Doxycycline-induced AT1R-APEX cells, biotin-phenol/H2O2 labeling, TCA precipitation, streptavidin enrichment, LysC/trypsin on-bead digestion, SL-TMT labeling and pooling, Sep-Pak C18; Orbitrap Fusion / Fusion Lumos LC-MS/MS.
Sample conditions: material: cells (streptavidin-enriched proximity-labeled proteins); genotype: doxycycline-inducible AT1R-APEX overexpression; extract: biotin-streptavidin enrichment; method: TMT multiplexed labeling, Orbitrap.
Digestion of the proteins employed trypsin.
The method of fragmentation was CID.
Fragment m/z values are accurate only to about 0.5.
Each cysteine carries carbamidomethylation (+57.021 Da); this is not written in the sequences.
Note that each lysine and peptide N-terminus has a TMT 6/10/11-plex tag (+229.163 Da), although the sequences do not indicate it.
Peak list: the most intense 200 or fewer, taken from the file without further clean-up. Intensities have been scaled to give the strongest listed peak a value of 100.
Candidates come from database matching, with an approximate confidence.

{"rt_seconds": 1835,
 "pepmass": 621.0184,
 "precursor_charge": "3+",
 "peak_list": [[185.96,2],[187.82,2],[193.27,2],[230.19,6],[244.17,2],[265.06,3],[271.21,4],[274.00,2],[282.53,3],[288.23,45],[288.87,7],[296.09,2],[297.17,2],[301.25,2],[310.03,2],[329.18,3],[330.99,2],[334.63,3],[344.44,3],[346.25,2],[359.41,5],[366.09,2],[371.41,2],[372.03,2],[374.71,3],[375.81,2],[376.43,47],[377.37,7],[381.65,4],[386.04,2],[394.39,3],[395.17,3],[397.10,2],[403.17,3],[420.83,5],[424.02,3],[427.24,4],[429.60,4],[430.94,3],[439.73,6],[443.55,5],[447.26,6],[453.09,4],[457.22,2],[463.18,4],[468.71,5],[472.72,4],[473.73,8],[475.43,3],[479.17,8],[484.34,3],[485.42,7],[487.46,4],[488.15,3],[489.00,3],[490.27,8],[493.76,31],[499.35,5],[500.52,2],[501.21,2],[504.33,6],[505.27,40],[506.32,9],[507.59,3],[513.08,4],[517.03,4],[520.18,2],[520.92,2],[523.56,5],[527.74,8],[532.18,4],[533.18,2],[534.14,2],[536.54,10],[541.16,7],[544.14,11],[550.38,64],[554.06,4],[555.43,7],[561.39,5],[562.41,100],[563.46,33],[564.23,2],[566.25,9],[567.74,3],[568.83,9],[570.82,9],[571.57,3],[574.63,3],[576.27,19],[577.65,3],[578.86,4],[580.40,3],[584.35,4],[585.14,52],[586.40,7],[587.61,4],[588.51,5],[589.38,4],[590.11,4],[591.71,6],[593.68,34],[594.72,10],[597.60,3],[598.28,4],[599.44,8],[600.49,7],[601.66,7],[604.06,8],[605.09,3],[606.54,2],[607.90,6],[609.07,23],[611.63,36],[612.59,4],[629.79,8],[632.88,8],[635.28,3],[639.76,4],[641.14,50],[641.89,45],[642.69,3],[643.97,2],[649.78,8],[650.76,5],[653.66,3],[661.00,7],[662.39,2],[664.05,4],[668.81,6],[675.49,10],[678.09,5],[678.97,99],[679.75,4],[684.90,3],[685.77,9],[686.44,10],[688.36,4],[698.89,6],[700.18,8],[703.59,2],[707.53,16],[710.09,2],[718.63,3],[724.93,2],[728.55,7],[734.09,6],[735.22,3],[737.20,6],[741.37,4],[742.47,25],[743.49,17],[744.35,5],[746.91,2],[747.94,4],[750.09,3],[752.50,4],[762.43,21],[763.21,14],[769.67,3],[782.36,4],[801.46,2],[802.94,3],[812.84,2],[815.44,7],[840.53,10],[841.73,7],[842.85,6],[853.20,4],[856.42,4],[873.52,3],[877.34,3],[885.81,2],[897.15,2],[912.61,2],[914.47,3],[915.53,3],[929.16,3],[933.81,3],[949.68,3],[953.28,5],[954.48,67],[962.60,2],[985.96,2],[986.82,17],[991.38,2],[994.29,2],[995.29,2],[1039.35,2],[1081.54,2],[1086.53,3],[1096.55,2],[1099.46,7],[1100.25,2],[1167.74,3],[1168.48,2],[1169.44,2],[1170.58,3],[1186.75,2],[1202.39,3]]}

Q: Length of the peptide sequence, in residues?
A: Residues: 13.

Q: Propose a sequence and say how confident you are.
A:
1) QNTIENGLSLGEK (0.99)

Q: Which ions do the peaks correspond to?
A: 376.43 (y1) | 377.37 (y1 13C) | 493.76 (b7^2) | 505.27 (y2) | 506.32 (y2 13C) | 550.38 (b8^2) | 562.41 (y3) | 563.46 (y3 13C) | 585.14 (b9-H2O^2) | 593.68 (b9^2) | 675.49 (y4) | 678.97 (b11^2) | 686.44 (b4) | 762.43 (y5) | 815.44 (b5) | 986.82 (b7) | 1186.75 (b9)

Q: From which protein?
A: Zinc finger FYVE domain-containing protein 16 (ZFYVE16, Q7Z3T8), residues 602 to 614.